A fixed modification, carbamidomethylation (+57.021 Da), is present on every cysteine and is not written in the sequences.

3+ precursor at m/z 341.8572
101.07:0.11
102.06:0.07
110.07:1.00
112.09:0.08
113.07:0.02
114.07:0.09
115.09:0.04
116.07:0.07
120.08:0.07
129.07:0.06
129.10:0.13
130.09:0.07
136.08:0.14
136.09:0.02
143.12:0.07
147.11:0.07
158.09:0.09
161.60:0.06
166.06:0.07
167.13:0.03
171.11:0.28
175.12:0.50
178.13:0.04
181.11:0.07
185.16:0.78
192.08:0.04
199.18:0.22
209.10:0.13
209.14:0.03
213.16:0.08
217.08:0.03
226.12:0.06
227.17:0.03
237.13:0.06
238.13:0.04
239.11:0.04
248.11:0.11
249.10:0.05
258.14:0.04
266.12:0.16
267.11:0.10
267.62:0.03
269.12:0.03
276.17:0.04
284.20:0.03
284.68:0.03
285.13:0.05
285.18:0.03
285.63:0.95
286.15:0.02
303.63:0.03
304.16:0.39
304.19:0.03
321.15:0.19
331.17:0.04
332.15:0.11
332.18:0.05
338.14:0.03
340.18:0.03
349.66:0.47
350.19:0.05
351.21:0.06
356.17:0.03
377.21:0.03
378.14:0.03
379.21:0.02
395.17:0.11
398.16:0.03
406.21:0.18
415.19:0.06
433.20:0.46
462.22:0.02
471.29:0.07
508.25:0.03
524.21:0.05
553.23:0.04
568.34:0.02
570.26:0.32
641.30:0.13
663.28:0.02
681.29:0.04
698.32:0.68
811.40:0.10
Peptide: VILGAHEER - 99%
Theoretical neutral mass: 1022.5509 Da
Precursor error: -1.1 ppm
Bonds covered: 7 of 8
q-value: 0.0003
Protein match: Plasminogen (Plg, Q01177)
Position in protein: 637-645
Precursor neutral mass: 1022.550 Da
Residues whose order the peaks leave open: V1-I2
Labelled peaks: 175.12: y1, 304.16: y2, 433.20: y3, 570.26: y4, 285.63: y4(2+), 641.30: y5, 321.15: y5(2+), 698.32: y6, 349.66: y6(2+), 811.40: y7, 406.21: y7(2+), 213.16: b2, 158.09: y1-17, 286.15: y2-18, 415.19: y3-18, 553.23: y4-17, 681.29: y6-17, 185.16: a2, 101.07: internal-GA-28, 129.07: internal-GA, 143.12: internal-LG-28, 171.11: internal-LG, 181.11: internal-AH-28, 199.18: internal-IL-28, 209.10: internal-AH, 227.17: internal-IL, 239.11: internal-HE-28, 249.10: internal-HE-18, 266.12: internal-GAH, 267.11: internal-HE, 284.20: internal-ILG, 338.14: internal-AHE, 379.21: internal-LGAH, 395.17: internal-GAHE, 102.06: imm. E, 110.07: imm. H, 112.09: imm. R-17

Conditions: Organism of origin: Rattus norvegicus. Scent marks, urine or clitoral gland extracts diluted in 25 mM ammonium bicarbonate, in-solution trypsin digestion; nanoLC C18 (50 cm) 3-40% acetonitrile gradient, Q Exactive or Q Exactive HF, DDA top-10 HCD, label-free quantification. Cleaved with trypsin.